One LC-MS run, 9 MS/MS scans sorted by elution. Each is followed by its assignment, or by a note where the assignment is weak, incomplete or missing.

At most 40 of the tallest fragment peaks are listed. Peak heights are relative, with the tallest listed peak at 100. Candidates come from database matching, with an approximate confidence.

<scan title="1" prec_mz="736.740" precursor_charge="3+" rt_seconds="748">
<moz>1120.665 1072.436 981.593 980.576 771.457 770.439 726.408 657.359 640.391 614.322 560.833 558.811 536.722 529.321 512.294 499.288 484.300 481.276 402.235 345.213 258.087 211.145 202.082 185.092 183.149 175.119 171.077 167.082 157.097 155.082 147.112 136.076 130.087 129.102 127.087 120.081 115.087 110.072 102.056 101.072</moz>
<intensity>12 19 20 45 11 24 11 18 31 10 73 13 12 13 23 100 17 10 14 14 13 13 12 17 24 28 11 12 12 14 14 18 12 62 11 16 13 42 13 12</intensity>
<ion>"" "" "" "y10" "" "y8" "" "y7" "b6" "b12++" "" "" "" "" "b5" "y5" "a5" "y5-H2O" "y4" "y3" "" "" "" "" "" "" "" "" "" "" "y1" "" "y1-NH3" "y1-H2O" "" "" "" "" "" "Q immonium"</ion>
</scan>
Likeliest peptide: ARGQVKPSTSSQPILSAPGPTK at M+1
Est. probability: 85%
Alternatives: ARGQVKPSTSSQ[Deamidated]PILSAPGPTK (5%)
Modifications: none; Measured neutral mass: 2207.198 Da (M+1 peak)

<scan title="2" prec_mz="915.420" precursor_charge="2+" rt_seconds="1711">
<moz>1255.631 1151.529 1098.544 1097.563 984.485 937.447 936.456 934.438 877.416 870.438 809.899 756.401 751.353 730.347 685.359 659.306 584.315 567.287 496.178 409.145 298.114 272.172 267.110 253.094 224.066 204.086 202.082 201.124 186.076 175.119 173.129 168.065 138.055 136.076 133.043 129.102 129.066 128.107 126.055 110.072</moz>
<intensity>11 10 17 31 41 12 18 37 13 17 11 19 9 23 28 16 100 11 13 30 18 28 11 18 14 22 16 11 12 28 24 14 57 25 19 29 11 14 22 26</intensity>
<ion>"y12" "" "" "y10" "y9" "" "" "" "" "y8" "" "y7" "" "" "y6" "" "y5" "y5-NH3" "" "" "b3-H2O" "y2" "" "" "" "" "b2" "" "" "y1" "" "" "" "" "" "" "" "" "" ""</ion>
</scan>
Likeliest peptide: NSNSGN[Deamidated]SALNNATPNTPR
Est. probability: 90%
Alternatives: NSN[Deamidated]SGNSALNNATPNTPR (10%)
Modifications: deamidation on N6; Measured neutral mass: 1828.825 Da

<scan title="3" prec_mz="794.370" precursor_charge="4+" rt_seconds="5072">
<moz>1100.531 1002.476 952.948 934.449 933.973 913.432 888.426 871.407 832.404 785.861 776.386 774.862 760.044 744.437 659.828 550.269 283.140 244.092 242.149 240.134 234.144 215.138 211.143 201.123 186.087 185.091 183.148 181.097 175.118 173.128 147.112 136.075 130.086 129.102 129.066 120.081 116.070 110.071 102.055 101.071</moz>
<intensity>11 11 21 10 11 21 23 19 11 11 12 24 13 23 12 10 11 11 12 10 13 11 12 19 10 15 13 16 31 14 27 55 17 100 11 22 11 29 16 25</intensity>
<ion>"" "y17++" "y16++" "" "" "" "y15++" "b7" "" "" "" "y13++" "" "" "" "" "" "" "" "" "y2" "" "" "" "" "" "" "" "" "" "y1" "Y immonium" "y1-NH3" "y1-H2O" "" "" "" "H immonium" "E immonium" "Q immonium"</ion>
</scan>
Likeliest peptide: YC[Carbamidomethyl]SHPLLGQN[Deamidated]VENISQQEREDIQNSSK
Est. probability: 50%
Alternatives: YC[Carbamidomethyl]SHPLLGQ[Deamidated]NVENISQQEREDIQNSSK (30%); YC[Carbamidomethyl]SHPLLGQNVENISQQEREDIQNSSK at M+1 (10%)
Measured neutral mass: 3173.451 Da

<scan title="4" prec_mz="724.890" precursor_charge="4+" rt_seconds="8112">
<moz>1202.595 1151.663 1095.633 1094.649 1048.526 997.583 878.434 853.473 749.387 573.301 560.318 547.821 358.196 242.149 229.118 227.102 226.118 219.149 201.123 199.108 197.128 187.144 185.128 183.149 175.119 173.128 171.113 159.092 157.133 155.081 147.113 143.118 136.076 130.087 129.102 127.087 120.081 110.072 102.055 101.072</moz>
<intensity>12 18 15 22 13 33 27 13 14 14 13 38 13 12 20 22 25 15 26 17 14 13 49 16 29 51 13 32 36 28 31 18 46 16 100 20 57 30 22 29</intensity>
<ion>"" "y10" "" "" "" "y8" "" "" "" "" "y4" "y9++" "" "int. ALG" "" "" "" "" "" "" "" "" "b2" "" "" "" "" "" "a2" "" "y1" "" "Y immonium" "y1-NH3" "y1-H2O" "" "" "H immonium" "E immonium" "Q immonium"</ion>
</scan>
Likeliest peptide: LAVEQLQSHPEAQEALGPPLNIHYLK at M+1
Est. probability: 60%
Measured neutral mass: 2895.531 Da (M+1 peak)

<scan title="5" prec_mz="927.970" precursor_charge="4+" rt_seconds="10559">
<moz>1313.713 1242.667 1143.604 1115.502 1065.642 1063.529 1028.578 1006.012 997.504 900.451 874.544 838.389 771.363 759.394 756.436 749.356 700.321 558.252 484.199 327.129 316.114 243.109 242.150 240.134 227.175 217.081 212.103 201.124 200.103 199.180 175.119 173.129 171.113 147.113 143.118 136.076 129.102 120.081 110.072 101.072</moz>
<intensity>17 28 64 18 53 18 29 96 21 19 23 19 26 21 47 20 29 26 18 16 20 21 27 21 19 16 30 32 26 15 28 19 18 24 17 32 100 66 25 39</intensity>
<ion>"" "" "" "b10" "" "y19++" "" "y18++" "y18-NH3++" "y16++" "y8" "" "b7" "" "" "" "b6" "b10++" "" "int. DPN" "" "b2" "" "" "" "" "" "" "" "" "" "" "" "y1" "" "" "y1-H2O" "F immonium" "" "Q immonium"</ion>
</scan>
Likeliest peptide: NQKDDVAQTDLLQIDPNFGSKEDFDSLLQSAKK at M+1
Est. probability: 90%
Modifications: none; Measured neutral mass: 3707.851 Da (M+1 peak)

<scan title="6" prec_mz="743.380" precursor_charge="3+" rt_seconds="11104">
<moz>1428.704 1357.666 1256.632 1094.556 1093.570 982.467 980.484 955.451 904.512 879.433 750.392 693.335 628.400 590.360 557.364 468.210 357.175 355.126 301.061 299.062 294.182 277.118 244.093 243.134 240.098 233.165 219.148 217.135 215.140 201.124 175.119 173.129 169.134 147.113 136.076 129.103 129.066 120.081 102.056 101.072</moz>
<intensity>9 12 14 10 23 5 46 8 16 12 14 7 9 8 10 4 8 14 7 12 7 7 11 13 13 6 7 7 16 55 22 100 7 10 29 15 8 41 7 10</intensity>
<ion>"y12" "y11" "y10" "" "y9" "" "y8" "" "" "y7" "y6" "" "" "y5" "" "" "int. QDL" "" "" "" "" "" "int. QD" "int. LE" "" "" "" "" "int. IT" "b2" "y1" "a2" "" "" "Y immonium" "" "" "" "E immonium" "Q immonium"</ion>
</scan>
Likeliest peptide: SLLEQDLATYITEC[Carbamidomethyl]SSLKR at M+1
Est. probability: 90%
Modifications: carbamidomethylation on C14; Measured neutral mass: 2227.118 Da (M+1 peak)

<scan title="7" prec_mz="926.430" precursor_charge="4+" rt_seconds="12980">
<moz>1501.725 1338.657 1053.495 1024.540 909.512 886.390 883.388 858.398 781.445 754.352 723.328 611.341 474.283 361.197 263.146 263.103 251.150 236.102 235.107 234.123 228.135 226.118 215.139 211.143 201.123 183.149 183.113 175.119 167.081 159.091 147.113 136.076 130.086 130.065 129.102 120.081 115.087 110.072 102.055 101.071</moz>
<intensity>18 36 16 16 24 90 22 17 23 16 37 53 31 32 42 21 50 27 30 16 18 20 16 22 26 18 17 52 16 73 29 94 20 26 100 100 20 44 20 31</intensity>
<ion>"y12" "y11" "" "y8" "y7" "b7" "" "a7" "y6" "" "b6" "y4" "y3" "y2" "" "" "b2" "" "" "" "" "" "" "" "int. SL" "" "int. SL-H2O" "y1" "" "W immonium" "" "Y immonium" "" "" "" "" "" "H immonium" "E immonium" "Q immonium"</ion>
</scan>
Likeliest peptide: LHLDEDYPC[Carbamidomethyl]SLVGNWNTWYGEQDQAVHLWR at M+1
Est. probability: 90%
Modifications: carbamidomethylation on C9; Measured neutral mass: 3701.691 Da (M+1 peak)

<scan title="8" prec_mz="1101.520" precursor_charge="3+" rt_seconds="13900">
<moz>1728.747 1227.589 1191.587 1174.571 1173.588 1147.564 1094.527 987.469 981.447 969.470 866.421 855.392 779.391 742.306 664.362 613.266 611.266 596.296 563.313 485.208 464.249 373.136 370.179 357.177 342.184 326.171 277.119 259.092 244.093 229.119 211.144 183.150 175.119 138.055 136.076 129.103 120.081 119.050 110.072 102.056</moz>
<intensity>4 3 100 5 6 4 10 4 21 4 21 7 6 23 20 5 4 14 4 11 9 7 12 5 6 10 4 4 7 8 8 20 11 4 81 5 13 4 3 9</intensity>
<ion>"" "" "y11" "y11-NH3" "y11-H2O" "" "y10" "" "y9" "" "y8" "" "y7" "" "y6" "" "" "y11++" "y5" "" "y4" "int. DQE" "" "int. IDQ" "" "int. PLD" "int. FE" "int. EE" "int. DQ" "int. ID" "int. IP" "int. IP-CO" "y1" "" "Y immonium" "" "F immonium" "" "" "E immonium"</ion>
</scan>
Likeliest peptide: [Acetyl]-C[Carbamidomethyl]LIDQELLSMANFEEYIPLDSDTVSTTR
Est. probability: 90%
Modifications: acetylation on the N-terminus and carbamidomethylation on C1; Measured neutral mass: 3301.538 Da

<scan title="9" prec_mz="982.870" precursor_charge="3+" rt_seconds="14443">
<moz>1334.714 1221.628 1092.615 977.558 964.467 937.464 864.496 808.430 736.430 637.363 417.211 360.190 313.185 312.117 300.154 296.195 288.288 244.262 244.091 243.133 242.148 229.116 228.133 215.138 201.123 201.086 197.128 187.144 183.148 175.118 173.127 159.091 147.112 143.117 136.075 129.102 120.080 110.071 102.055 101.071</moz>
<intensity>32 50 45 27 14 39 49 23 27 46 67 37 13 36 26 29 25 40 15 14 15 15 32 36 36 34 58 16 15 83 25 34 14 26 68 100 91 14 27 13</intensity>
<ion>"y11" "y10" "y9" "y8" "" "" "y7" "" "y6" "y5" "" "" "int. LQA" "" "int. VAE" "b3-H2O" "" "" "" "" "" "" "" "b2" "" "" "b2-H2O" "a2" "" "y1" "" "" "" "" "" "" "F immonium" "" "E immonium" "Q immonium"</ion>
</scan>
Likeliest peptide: LTVAENEAETKLQAILEDIQVTLFTR at M+1
Est. probability: 90%
Modifications: none; Measured neutral mass: 2945.588 Da (M+1 peak)

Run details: This one is from Homo sapiens. Breast tumor biopsy proteomes were interpreted against reference proteome profiles of primary mammary fibroblasts (quiescent, TGFβ- or IL-1β-treated) and of a breast carcinoma cell line. This dataset holds the reference profile of untreated ZR-75-1 breast cancer cells, cytoplasmic fraction, analysed by label-free shotgun proteomics. Cultured ZR-75-1 cells fractionated into cytoplasmic fraction, proteins digested with trypsin, label-free LC-MS/MS on a Q Exactive; duplicate injections per sample. Experimental condition: strain: ZR-75-1; material: cultured breast cancer cells; health: breast carcinoma cell line; method: label-free LC-MS/MS, Q Exactive. Digested with trypsin. The fragments were produced by HCD.